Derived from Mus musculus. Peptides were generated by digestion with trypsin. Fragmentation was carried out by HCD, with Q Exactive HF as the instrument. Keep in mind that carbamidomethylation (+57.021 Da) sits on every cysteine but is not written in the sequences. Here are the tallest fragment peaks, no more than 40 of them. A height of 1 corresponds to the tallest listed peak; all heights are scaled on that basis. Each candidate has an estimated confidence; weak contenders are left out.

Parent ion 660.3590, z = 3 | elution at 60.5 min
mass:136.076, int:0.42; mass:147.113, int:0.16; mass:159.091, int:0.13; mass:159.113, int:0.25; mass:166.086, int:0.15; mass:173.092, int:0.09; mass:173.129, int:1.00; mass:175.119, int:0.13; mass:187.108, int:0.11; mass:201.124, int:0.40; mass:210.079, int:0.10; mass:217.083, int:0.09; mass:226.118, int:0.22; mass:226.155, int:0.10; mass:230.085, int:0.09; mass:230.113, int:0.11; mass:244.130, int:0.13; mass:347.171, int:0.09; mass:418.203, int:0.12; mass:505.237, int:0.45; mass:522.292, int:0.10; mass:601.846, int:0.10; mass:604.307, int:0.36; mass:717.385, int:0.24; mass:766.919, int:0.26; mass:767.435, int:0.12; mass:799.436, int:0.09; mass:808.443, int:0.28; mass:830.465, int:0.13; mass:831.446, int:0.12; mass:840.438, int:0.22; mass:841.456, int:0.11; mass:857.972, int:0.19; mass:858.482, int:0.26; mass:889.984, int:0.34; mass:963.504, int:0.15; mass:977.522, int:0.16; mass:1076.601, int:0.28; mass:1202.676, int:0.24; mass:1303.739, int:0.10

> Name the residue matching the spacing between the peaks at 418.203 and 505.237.
The gap is 87.034, which matches serine (S), residue mass 87.032.

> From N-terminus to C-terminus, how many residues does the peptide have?
Number of residues: 18.

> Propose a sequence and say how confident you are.
SIVM[Oxidation]TQTPKFLLVSAGDR - very strong

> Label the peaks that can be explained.
173.13,a2
505.24,y5
201.12,b2
604.31,y6
889.98,y16 2+
808.44,b15-NH3 2+
766.92,y14 2+
159.11,internal VS-CO
1202.68,y11
717.39,y7
840.44,y15 2+
857.97,y16-CH4SO 2+
977.52,y9
830.47,y8
175.12,y1
831.45,y15-H2O 2+
418.20,y4
187.11,internal VS
230.11,internal TQ
226.16,internal PK
1303.74,y12
601.85,y11 2+
347.17,y3

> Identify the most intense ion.
The peak at m/z 173.129 is the ion a2, which here means the first 2 residues (SI), charge 1+, minus CO.

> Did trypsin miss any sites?
The count is 1, after K9.

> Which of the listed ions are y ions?
y1, y3, y4, y5, y6, y7, y8, y9, y11, y12, y14, y15 and y16.